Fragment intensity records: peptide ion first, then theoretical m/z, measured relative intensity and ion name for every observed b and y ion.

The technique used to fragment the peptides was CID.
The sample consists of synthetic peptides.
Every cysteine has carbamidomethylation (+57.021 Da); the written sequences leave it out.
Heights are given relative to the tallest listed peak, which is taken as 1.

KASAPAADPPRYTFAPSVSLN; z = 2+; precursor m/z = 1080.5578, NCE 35
712.362/1.000 (b_8),
1448.753/0.944 (y_13),
1544.786/0.095 (b_15),
957.989/0.065 (b_19²⁺),
616.330/0.060 (y_6),
1254.648/0.037 (y_11),
1473.749/0.030 (b_14),
834.436/0.027 (y_8),
1802.907/0.027 (y_17),
597.336/0.023 (b_7),
358.208/0.020 (b_4),
687.367/0.019 (y_7),
1563.780/0.017 (y_14),
526.298/0.015 (b_6),
772.896/0.014 (b_15²⁺),
676.354/0.014 (y_12²⁺),
906.468/0.013 (b_10),
1016.510/0.012 (y_20²⁺),
1326.680/0.010 (b_13),
724.880/0.009 (y_13²⁺),
901.957/0.008 (y_17²⁺),
1098.547/0.008 (y_10),
821.423/0.008 (b_16²⁺),
1351.700/0.007 (y_12),
1225.632/0.006 (b_12),
1634.817/0.006 (y_15),
455.261/0.005 (b_5),
737.378/0.004 (b_14²⁺),
935.483/0.004 (y_9),
809.415/0.003 (b_9),
1873.944/0.003 (y_18),
1705.854/0.002 (y_16),
519.277/0.002 (y_5),
1827.939/0.002 (b_18),
432.245/0.002 (y_4),
937.476/0.002 (y_18²⁺),
1641.838/0.001 (b_16),
1728.870/0.001 (b_17),
1960.976/0.001 (y_19),
782.394/0.001 (y_14²⁺),
853.431/0.001 (y_16²⁺),
333.177/0.001 (y_3),
613.320/0.001 (b_12²⁺),
663.844/0.001 (b_13²⁺),
1914.971/0.001 (b_19)

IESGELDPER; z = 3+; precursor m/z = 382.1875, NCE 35
516.230/1.000 (b_5),
516.236/1.000 (y_9²⁺),
516.241/1.000 (y_4),
451.714/0.839 (y_8²⁺),
243.134/0.336 (b_2),
401.214/0.233 (y_3),
304.162/0.128 (y_2),
201.111/0.094 (y_3²⁺),
175.119/0.078 (y_1),
330.166/0.037 (b_3),
315.166/0.020 (y_5²⁺),
629.314/0.019 (b_6),
629.325/0.019 (y_5),
744.341/0.018 (b_7),
408.198/0.013 (y_7²⁺),
387.187/0.004 (b_4)

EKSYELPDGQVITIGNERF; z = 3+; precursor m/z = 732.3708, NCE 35
622.294/1.000 (y_5),
836.426/0.597 (y_7),
623.801/0.490 (b_11²⁺),
787.409/0.349 (b_14²⁺),
949.510/0.311 (y_8),
680.343/0.300 (b_12²⁺),
723.373/0.273 (y_13²⁺),
750.367/0.268 (b_6),
565.273/0.229 (y_4),
1015.513/0.164 (b_18²⁺),
815.920/0.156 (b_15²⁺),
779.915/0.155 (y_14²⁺),
637.283/0.101 (b_5),
475.259/0.071 (y_8²⁺),
1246.595/0.071 (b_11),
937.463/0.067 (b_17²⁺),
418.717/0.059 (y_7²⁺),
1048.579/0.054 (y_9),
508.240/0.052 (b_4),
1147.527/0.051 (b_10),
451.230/0.051 (y_3),
322.187/0.043 (y_2),
844.436/0.037 (y_15²⁺),
674.846/0.034 (y_12²⁺),
368.193/0.031 (y_6²⁺),
872.941/0.030 (b_16²⁺),
1359.679/0.030 (b_12),
962.447/0.027 (b_8),
969.484/0.023 (y_17²⁺),
617.333/0.018 (y_11²⁺),
424.213/0.017 (b_7²⁺),
735.378/0.016 (y_6),
1019.468/0.014 (b_9),
510.238/0.013 (b_9²⁺),
847.420/0.013 (b_7),
1176.637/0.009 (y_10),
283.140/0.009 (y_4²⁺),
1033.531/0.008 (y_18²⁺),
1233.659/0.008 (y_11),
226.119/0.005 (y_3²⁺),
1460.727/0.005 (b_13),
258.145/0.005 (b_2),
345.177/0.004 (b_3),
1445.738/0.002 (y_13),
1348.686/0.001 (y_12),
319.145/0.001 (b_5²⁺)

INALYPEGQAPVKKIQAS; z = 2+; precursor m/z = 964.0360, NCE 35
1352.753/1.000 (y_13),
911.515/0.277 (b_17²⁺),
875.996/0.249 (b_16²⁺),
676.880/0.238 (y_13²⁺),
870.541/0.207 (y_8),
1126.658/0.171 (y_11),
811.967/0.155 (b_15²⁺),
850.473/0.149 (y_16²⁺),
758.412/0.138 (y_14²⁺),
1515.817/0.133 (y_14),
575.319/0.092 (b_5),
941.578/0.090 (y_9),
299.171/0.089 (b_3),
1057.531/0.088 (b_10),
814.954/0.082 (y_15²⁺),
1622.927/0.065 (b_15),
907.494/0.064 (y_17²⁺),
674.420/0.063 (y_6),
1509.842/0.058 (b_14),
546.325/0.055 (y_5),
412.255/0.053 (b_4),
1255.700/0.031 (y_12),
1253.652/0.030 (b_12),
801.414/0.026 (b_7),
858.436/0.023 (b_8),
755.425/0.021 (b_14²⁺),
986.494/0.019 (b_9),
1381.747/0.017 (b_13),
563.833/0.013 (y_11²⁺),
418.230/0.012 (y_4),
773.488/0.012 (y_7),
1069.636/0.010 (y_10),
628.354/0.008 (y_12²⁺),
1628.901/0.008 (y_15),
672.372/0.007 (b_6),
305.146/0.006 (y_3),
1699.938/0.004 (y_16),
1154.584/0.004 (b_11),
691.377/0.004 (b_13²⁺),
535.322/0.002 (y_10²⁺),
471.293/0.001 (y_9²⁺)

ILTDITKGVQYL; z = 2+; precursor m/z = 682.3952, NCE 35
1069.625/1.000 (b_10),
941.567/0.899 (b_9),
616.848/0.824 (b_11²⁺),
295.165/0.507 (y_2),
808.456/0.422 (y_7),
1137.615/0.388 (y_10),
423.224/0.322 (y_3),
556.334/0.266 (b_5),
785.477/0.211 (b_7),
707.409/0.198 (y_6),
569.311/0.156 (y_10²⁺),
535.316/0.151 (b_10²⁺),
1036.567/0.136 (y_9),
443.250/0.131 (b_4),
579.314/0.130 (y_5),
657.382/0.129 (b_6),
921.540/0.094 (y_8),
227.175/0.080 (b_2),
328.223/0.044 (b_3),
625.853/0.042 (y_11²⁺),
1232.688/0.038 (b_11),
842.498/0.030 (b_8),
471.287/0.013 (b_9²⁺),
522.292/0.013 (y_4),
1250.699/0.009 (y_11),
393.242/0.005 (b_7²⁺),
461.274/0.002 (y_8²⁺)

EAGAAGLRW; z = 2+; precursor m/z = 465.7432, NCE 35
531.304/1.000 (y_4),
602.341/0.580 (y_5),
205.097/0.225 (y_1),
361.198/0.219 (y_2),
474.282/0.109 (y_3),
730.399/0.108 (y_7),
457.204/0.106 (b_6),
726.389/0.104 (b_8),
400.183/0.090 (b_5),
365.703/0.087 (y_7²⁺),
329.146/0.057 (b_4),
337.193/0.032 (y_6²⁺),
201.087/0.029 (b_2),
673.378/0.024 (y_6),
266.156/0.021 (y_4²⁺),
401.222/0.016 (y_8²⁺),
258.108/0.013 (b_3),
570.288/0.011 (b_7),
363.698/0.010 (b_8²⁺),
801.437/0.005 (y_8)

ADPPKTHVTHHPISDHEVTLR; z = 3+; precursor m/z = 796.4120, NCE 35
1166.616/1.000 (y_10),
583.812/0.764 (y_10²⁺),
754.421/0.513 (y_6),
652.341/0.409 (y_11²⁺),
1052.556/0.356 (y_18²⁺),
939.982/0.290 (y_16²⁺),
889.458/0.233 (y_15²⁺),
956.480/0.174 (y_8),
771.395/0.173 (y_13²⁺),
611.310/0.158 (b_11²⁺),
1101.082/0.152 (y_19²⁺),
1004.030/0.136 (y_17²⁺),
817.408/0.125 (b_15²⁺),
720.871/0.125 (y_12²⁺),
716.378/0.125 (b_13²⁺),
509.272/0.124 (b_5),
488.319/0.096 (y_4),
759.894/0.092 (b_14²⁺),
1084.553/0.087 (b_10),
820.929/0.074 (y_14²⁺),
1069.564/0.066 (y_9),
1221.612/0.051 (b_11),
950.458/0.048 (b_17²⁺),
869.448/0.046 (y_7),
846.447/0.039 (b_8),
747.378/0.038 (b_7),
478.743/0.037 (y_8²⁺),
617.362/0.036 (y_5),
389.251/0.031 (y_3),
1303.675/0.031 (y_11),
377.714/0.030 (y_6²⁺),
999.993/0.026 (b_18²⁺),
535.285/0.023 (y_9²⁺),
885.937/0.023 (b_16²⁺),
610.320/0.022 (b_6),
255.140/0.017 (b_5²⁺),
947.495/0.013 (b_9),
381.177/0.012 (b_4),
474.251/0.012 (b_9²⁺),
542.780/0.010 (b_10²⁺),
435.227/0.008 (y_7²⁺),
288.203/0.008 (y_2),
284.124/0.004 (b_3),
374.193/0.004 (b_7²⁺),
244.663/0.002 (y_4²⁺),
1640.850/0.002 (y_14),
1318.665/0.001 (b_12)

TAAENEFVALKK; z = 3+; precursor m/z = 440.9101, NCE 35
574.819/1.000 (y_10²⁺),
610.338/0.115 (y_11²⁺),
173.092/0.076 (b_2),
539.301/0.030 (y_9²⁺),
474.779/0.023 (y_8²⁺),
459.329/0.017 (y_4),
558.397/0.015 (y_5),
353.237/0.010 (y_6²⁺),
616.257/0.009 (b_6),
244.129/0.007 (b_3),
763.326/0.005 (b_7),
373.172/0.005 (b_4),
279.702/0.004 (y_5²⁺),
705.466/0.004 (y_6),
388.292/0.004 (y_3),
147.113/0.003 (y_1),
275.208/0.002 (y_2),
230.168/0.002 (y_4²⁺),
587.809/0.002 (b_11²⁺),
948.551/0.001 (y_8),
487.215/0.001 (b_5),
417.758/0.001 (y_7²⁺),
862.394/0.001 (b_8),
1046.515/0.001 (b_10),
834.508/0.001 (y_7),
194.650/0.001 (y_3²⁺),
933.431/0.001 (b_9),
1077.594/0.001 (y_9)

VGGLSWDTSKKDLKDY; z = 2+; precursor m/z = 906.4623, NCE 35
758.412/1.000 (b_14²⁺),
815.925/0.758 (b_15²⁺),
816.389/0.758 (b_8),
1274.638/0.306 (b_12),
1097.584/0.273 (y_9),
1387.722/0.211 (b_13),
1212.611/0.172 (y_10),
694.364/0.160 (b_13²⁺),
1159.611/0.139 (b_11),
781.409/0.135 (y_6),
828.417/0.132 (y_14²⁺),
856.928/0.122 (y_15²⁺),
743.365/0.122 (y_12²⁺),
538.287/0.120 (y_4),
1031.516/0.109 (b_10),
1398.690/0.104 (y_11),
715.341/0.089 (b_7),
996.536/0.086 (y_8),
653.314/0.083 (y_5),
1485.722/0.080 (y_12),
425.203/0.073 (y_3),
600.314/0.041 (b_6),
799.907/0.038 (y_13²⁺),
699.849/0.034 (y_11²⁺),
637.822/0.030 (b_12²⁺),
327.203/0.013 (b_4),
414.235/0.013 (b_5),
549.295/0.009 (y_9²⁺),
297.108/0.009 (y_2),
909.504/0.008 (y_7),
580.309/0.007 (b_11²⁺),
1515.817/0.004 (b_14),
516.261/0.002 (b_10²⁺),
1598.806/0.002 (y_13),
1712.849/0.002 (y_15),
1655.828/0.001 (y_14),
1630.844/0.001 (b_15)

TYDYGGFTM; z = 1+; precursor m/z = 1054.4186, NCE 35
804.320/1.000 (b_7),
905.368/0.836 (b_8),
675.281/0.282 (y_6),
790.308/0.208 (y_7),
657.251/0.208 (b_6),
512.217/0.118 (y_5),
600.230/0.079 (b_5),
380.145/0.076 (b_3),
543.209/0.028 (b_4),
953.371/0.014 (y_8),
398.174/0.010 (y_3),
455.196/0.006 (y_4)

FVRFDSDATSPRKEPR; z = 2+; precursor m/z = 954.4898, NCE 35
867.400/1.000 (b_7),
867.434/1.000 (b_15²⁺),
665.341/0.586 (b_5),
1041.580/0.509 (y_9),
1243.639/0.311 (y_11),
1636.808/0.104 (b_14),
818.908/0.072 (b_14²⁺),
1507.765/0.059 (b_13),
754.386/0.054 (b_13²⁺),
272.172/0.048 (y_2),
782.463/0.041 (y_6),
403.245/0.033 (b_3),
869.495/0.033 (y_7),
529.309/0.032 (y_4),
938.437/0.031 (b_8),
752.373/0.030 (b_6),
1156.607/0.026 (y_10),
1733.861/0.025 (b_15),
1126.516/0.023 (b_10),
831.421/0.021 (y_14²⁺),
1039.484/0.020 (b_9),
1379.670/0.017 (b_12),
550.314/0.016 (b_4),
690.339/0.014 (b_12²⁺),
970.543/0.014 (y_8),
753.371/0.013 (y_13²⁺),
401.214/0.013 (y_3),
521.294/0.013 (y_9²⁺),
622.323/0.011 (y_11²⁺),
1505.734/0.011 (y_13),
880.956/0.010 (y_15²⁺),
1358.666/0.010 (y_12),
685.410/0.007 (y_5),
1223.569/0.005 (b_11),
578.807/0.003 (y_10²⁺),
612.288/0.001 (b_11²⁺)

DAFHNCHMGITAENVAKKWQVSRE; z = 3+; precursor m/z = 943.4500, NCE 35
1179.576/1.000 (y_20²⁺),
804.400/0.837 (y_6),
932.495/0.708 (y_7),
908.489/0.561 (y_16²⁺),
1122.554/0.553 (y_19²⁺),
1042.539/0.478 (y_18²⁺),
849.362/0.440 (b_15²⁺),
799.827/0.429 (b_14²⁺),
884.880/0.392 (b_16²⁺),
1131.627/0.374 (y_9),
1013.372/0.317 (b_8),
1060.590/0.286 (y_8),
1230.695/0.276 (y_10),
1248.105/0.274 (y_21²⁺),
672.873/0.272 (y_11²⁺),
1012.975/0.239 (b_18²⁺),
823.436/0.233 (y_14²⁺),
1219.578/0.218 (b_21²⁺),
745.272/0.217 (b_6),
1183.477/0.195 (b_10),
742.806/0.162 (b_13²⁺),
618.321/0.147 (y_5),
678.285/0.129 (b_12²⁺),
490.262/0.128 (y_4),
566.317/0.123 (y_9²⁺),
471.199/0.118 (b_4),
1106.015/0.112 (b_19²⁺),
615.851/0.112 (y_10²⁺),
1484.604/0.110 (b_13),
737.394/0.107 (y_12²⁺),
1070.393/0.104 (b_9),
530.799/0.096 (y_8²⁺),
585.242/0.096 (b_5),
1344.738/0.094 (y_11),
391.194/0.088 (y_3),
1170.044/0.073 (b_20²⁺),
507.189/0.068 (b_8²⁺),
642.766/0.061 (b_11²⁺),
592.242/0.059 (b_10²⁺),
1284.525/0.058 (b_11),
1341.145/0.054 (b_23²⁺),
1544.818/0.053 (y_13),
466.751/0.053 (y_7²⁺),
1645.866/0.049 (y_14),
1768.753/0.046 (b_16),
1598.647/0.028 (b_14),
535.700/0.028 (b_9²⁺),
334.140/0.028 (b_3),
948.928/0.028 (b_17²⁺),
1473.781/0.025 (y_12),
1697.716/0.025 (b_15),
304.162/0.013 (y_2),
1815.971/0.010 (y_16),
373.140/0.006 (b_6²⁺),
1758.950/0.005 (y_15),
1896.848/0.004 (b_17)

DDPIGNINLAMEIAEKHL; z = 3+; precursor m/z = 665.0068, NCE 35
776.911/1.000 (y_14²⁺),
881.980/0.576 (y_16²⁺),
833.453/0.253 (y_15²⁺),
748.401/0.164 (y_13²⁺),
931.459/0.090 (b_17²⁺),
691.379/0.062 (y_12²⁺),
328.114/0.061 (b_3),
441.198/0.060 (b_4),
634.837/0.051 (y_11²⁺),
612.262/0.047 (b_6),
498.219/0.038 (b_5),
939.493/0.031 (y_17²⁺),
231.061/0.028 (b_2),
577.816/0.024 (y_10²⁺),
725.346/0.022 (b_7),
521.273/0.019 (y_9²⁺),
597.336/0.016 (y_5),
485.755/0.015 (y_8²⁺),
397.256/0.013 (y_3),
839.389/0.013 (b_8),
839.462/0.013 (y_7),
526.298/0.011 (y_4),
970.503/0.010 (y_8),
299.171/0.009 (y_5²⁺),
420.235/0.008 (y_7²⁺),
269.161/0.007 (y_2),
710.420/0.006 (y_6),
952.473/0.004 (b_9),
199.132/0.004 (y_3²⁺),
1023.511/0.003 (b_10),
1041.540/0.003 (y_9),
1154.551/0.002 (b_11),
1154.624/0.002 (y_10),
1396.678/0.001 (b_13)

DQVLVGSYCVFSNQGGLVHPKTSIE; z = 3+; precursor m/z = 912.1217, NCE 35
1090.526/1.000 (y_20²⁺),
1140.060/0.477 (y_21²⁺),
1196.602/0.408 (y_22²⁺),
1246.136/0.225 (y_23²⁺),
1062.015/0.139 (y_19²⁺),
1018.499/0.083 (y_18²⁺),
555.314/0.079 (b_5),
343.161/0.072 (b_3),
936.967/0.071 (y_17²⁺),
456.245/0.065 (b_4),
807.418/0.038 (y_15²⁺),
811.431/0.026 (y_7),
674.372/0.026 (y_6),
862.430/0.025 (b_8),
856.952/0.025 (y_16²⁺),
690.367/0.021 (y_13²⁺),
733.884/0.020 (y_14²⁺),
612.335/0.018 (b_6),
1237.610/0.018 (b_23²⁺),
699.367/0.015 (b_7),
1022.461/0.010 (b_9),
1023.583/0.009 (y_9),
1121.530/0.009 (b_10),
633.346/0.008 (y_12²⁺),
1268.598/0.008 (b_11),
406.219/0.007 (y_7²⁺),
1294.152/0.007 (b_24²⁺),
1080.605/0.007 (y_10),
569.317/0.007 (y_11²⁺),
1079.523/0.006 (b_20²⁺),
577.319/0.006 (y_5),
540.806/0.006 (y_10²⁺),
1265.685/0.006 (y_12),
512.295/0.006 (y_9²⁺),
1137.626/0.005 (y_11),
1143.570/0.005 (b_21²⁺),
1030.997/0.005 (b_19²⁺),
1355.630/0.004 (b_12),
1379.728/0.003 (y_13),
1466.760/0.003 (y_14),
1469.673/0.002 (b_13),
1923.927/0.002 (b_18),
1597.732/0.002 (b_14),
449.224/0.001 (y_4),
348.177/0.001 (y_3),
1712.897/0.001 (y_16),
1711.774/0.001 (b_16),
1824.859/0.001 (b_17),
1613.828/0.001 (y_15),
1654.753/0.001 (b_15),
261.145/0.001 (y_2),
289.163/0.001 (y_5²⁺),
910.499/0.001 (y_8)